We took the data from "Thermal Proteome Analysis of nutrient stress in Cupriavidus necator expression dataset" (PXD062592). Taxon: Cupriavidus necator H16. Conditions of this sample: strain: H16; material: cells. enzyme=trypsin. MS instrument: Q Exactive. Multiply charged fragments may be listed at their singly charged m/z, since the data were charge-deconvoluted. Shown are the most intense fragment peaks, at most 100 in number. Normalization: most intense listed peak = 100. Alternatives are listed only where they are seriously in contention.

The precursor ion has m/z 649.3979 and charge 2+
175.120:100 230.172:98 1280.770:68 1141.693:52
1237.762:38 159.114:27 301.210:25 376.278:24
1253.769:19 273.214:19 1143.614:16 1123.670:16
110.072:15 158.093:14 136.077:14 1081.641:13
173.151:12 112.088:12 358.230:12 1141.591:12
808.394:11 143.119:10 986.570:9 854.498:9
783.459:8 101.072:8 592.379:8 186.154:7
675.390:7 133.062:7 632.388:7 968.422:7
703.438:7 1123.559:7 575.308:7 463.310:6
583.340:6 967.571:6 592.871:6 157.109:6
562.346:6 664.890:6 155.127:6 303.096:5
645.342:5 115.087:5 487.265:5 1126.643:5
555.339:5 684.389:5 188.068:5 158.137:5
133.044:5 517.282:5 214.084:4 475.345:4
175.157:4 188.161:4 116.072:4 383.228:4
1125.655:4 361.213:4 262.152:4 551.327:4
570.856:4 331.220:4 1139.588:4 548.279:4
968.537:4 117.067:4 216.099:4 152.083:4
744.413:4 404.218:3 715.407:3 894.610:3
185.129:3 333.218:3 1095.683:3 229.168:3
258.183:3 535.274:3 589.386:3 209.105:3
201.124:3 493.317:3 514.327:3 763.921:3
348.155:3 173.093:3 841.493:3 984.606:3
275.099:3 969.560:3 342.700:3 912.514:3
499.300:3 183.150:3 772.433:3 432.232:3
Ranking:
1. (+229.16)-AGPQTVALRR (0.99)
Modified residues: a TMT 6/10/11-plex tag on the N-terminus
Calculated mass: 1296.7829 Da
Precursor error: -1.3 ppm
Share of listed intensity explained: 37%
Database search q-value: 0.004
Taxon: Cupriavidus necator
Precursor neutral mass: 1296.781 Da
Residues whose order the peaks leave open: P3-Q4
Peak assignments: {"y1": 175.120, "y2": 331.220, "y9++": 499.300, "b1": 301.210, "b2": 358.230, "b4": 583.340, "b5": 684.389, "b6": 783.459, "b7": 854.498, "b8": 967.571, "b9": 1123.670, "b9++": 562.346, "y1-H2O": 157.109, "y1-NH3": 158.093, "a1": 273.214, "a9": 1095.683, "Q immonium": 101.072, "R-NH3 immonium": 112.088, "whole tag": 230.172}